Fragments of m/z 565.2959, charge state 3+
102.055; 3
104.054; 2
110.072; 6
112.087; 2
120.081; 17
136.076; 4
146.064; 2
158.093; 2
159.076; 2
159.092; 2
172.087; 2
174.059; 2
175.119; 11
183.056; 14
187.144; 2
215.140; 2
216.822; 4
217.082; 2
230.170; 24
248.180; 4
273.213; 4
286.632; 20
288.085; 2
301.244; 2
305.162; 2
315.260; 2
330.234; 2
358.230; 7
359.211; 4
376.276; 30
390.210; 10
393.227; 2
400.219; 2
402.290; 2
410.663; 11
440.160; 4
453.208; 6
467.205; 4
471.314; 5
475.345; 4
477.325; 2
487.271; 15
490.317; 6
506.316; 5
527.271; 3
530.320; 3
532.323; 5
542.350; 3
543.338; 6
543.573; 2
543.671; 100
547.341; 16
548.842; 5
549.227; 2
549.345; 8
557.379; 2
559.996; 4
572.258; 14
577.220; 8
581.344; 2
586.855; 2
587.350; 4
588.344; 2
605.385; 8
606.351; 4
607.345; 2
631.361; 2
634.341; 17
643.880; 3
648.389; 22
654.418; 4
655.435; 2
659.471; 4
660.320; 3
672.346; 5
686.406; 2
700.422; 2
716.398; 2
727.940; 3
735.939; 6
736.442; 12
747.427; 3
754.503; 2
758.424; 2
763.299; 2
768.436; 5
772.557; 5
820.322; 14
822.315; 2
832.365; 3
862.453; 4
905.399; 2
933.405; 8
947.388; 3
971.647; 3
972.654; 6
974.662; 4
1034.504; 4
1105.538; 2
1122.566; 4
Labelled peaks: 376.276 (y1), 490.317 (y2), 547.341 (y3), 648.389 (y4), 174.059 (b1), 440.160 (b3), 577.220 (b4), 763.299 (b5), 820.322 (b6), 410.663 (b6++), 933.405 (b7), 467.205 (b7++), 631.361 (y4-NH3), 146.064 (a1), 549.227 (a4), 102.055 (immonium E), 104.054 (immonium M), 110.072 (immonium H), 159.092 (immonium W), 230.170 (cleaved tag)
Rank 1: [Acetyl]-MEHHWGLITGNK[TMT6plex]
Match confidence: 99%
Close rivals: n/a
Calculated mass: 1692.8609 Da | Mass error: +2.9 ppm | Intensity explained: 27% | Cleavages seen: 10 of 11 | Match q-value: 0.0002

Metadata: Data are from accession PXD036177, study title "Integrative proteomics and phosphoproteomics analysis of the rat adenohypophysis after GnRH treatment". The sample comes from Rattus norvegicus. Recorded for this sample: material: adenohypophysis; multiplexed conditions: negative control and GnRH (gonadorelin) treated. Protease used: trypsin. The instrument was Q Exactive HF, and the fragmentation method was HCD.